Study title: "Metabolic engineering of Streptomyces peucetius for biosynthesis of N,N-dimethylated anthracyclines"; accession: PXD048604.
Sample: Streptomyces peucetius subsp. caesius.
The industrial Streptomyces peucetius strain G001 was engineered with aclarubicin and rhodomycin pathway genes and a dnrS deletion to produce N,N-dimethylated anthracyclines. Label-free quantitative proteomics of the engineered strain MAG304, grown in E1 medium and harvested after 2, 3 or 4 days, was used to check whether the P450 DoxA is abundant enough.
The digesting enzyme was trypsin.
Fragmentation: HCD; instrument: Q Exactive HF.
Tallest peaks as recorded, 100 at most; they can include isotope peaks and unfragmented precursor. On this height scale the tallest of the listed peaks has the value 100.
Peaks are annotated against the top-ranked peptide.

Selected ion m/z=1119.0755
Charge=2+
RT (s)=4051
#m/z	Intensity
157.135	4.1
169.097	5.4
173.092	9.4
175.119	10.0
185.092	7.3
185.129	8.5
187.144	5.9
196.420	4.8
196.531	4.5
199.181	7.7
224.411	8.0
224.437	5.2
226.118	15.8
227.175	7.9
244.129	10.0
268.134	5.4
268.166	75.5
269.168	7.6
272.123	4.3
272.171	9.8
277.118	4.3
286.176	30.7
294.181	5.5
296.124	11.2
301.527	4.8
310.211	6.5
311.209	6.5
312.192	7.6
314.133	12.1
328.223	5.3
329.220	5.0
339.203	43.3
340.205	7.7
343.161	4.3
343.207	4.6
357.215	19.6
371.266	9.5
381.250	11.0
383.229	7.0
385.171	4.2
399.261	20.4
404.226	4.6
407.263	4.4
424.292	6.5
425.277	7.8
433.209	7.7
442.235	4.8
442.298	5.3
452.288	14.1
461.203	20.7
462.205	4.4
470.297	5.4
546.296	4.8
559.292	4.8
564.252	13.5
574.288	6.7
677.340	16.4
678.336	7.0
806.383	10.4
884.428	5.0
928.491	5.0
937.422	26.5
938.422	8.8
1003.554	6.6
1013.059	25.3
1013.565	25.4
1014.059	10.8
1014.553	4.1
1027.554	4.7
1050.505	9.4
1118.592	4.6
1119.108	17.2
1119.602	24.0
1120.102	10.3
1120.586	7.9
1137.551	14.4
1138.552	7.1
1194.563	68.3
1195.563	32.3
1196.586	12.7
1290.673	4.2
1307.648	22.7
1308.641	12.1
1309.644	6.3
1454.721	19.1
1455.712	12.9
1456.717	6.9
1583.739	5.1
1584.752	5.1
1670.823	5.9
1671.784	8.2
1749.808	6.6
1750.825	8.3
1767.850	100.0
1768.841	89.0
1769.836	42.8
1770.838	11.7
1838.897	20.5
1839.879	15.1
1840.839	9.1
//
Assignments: 175.119 y1 | 404.226 y3 | 564.252 y4 | 677.340 y5 | 806.383 y6 | 937.422 y7 | 1050.505 y8 | 1137.551 y9 | 1194.563 y10 | 1307.648 y11 | 1454.721 y12 | 1583.739 y13 | 1767.850 y15 | 884.428 y15²⁺ | 1838.897 y16 | 173.092 b2 | 286.176 b3 | 399.261 b4 | 470.297 b5 | 1749.808 y15-H2O | 1750.825 y15-NH3 | 268.166 b3-H2O | 381.250 b4-H2O | 452.288 b5-H2O | 371.266 a4 | 157.135 int LA-CO | 169.097 int AP | 185.092 int PS | 185.129 int LA | 199.181 int IL-CO | 227.175 int IL | 277.118 int EF | 296.124 int PSE-H2O | 310.211 int TIL-H2O | 314.133 int PSE | 328.223 int TIL | 385.171 int APSE | 461.203 int PSEF | 574.288 int PSEFI | 269.168 b3-H2O iso1 | 462.205 int PSEF iso1 | 938.422 y7 iso1 | 1138.552 y9 iso1 | 1195.563 y10 iso1 | 1308.641 y11 iso1 | 1309.644 y11 iso2 | 1455.712 y12 iso1 | 1456.717 y12 iso2 | 1584.752 y13 iso1 | 1768.841 y15 iso1 | 1769.836 y15 iso2 | 1770.838 y15 iso3
Putative peptide: ATILAPSEFIGSIMELC[+57.0215]QTR (99%)
Modified residues: carbamidomethylation on C17
Error: +5.9 ppm
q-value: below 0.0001
Protein: Elongation factor 4 (lepA, A0ABY6I518)
Residues: 424-443
Taxon: Streptomyces peucetius
Observed mass: 2236.136 Da
Order taken from the database: A1-T2, P6-S7, Q18-T19